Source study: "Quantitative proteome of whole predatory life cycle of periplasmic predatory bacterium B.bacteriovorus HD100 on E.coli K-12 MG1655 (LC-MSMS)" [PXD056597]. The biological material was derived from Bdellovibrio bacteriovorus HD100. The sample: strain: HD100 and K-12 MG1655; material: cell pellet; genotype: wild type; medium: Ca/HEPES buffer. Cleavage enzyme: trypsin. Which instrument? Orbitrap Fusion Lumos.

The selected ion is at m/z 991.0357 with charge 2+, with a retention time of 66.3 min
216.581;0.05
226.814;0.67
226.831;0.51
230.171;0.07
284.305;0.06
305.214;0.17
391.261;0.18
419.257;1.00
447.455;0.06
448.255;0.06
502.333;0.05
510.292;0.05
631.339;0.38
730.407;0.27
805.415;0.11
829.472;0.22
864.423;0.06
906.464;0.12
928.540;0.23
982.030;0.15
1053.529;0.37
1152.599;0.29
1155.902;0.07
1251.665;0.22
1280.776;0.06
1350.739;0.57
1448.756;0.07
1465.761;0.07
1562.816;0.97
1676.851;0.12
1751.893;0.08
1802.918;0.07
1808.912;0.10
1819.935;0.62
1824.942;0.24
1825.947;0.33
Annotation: {"y4": 448.255, "y8": 805.415, "y9 +T": 906.464, "y10 +F": 1053.529, "y11 +V": 1152.599, "y12 +V": 1251.665, "y13 +V": 1350.739, "y14 +D": 1465.761, "y15 +P": 1562.816, "b1 +[+304.2071]-N": 419.257, "b3 +PD": 631.339, "b4 +V": 730.407, "b5 +V": 829.472, "b6 +V": 928.540, "a1": 391.261, "precursor-18^2+": 982.030, "internal-PDVVV": 510.292, "cleaved tag": 305.214}
Likeliest peptide: [+304.2071]-NPDVVVFTGNSVSSVR
Assignment confidence: 99%
Mods: a TMTpro tag on the N-terminus | Chemical formula: C80[13C]7H142N22[15N]2O28 | Intensity explained: 62% | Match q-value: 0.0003 | Taxon: Bdellovibrio bacteriovorus | Precursor neutral mass: 1980.057 Da | Order not shown by the fragments: G9-V12, S13-R16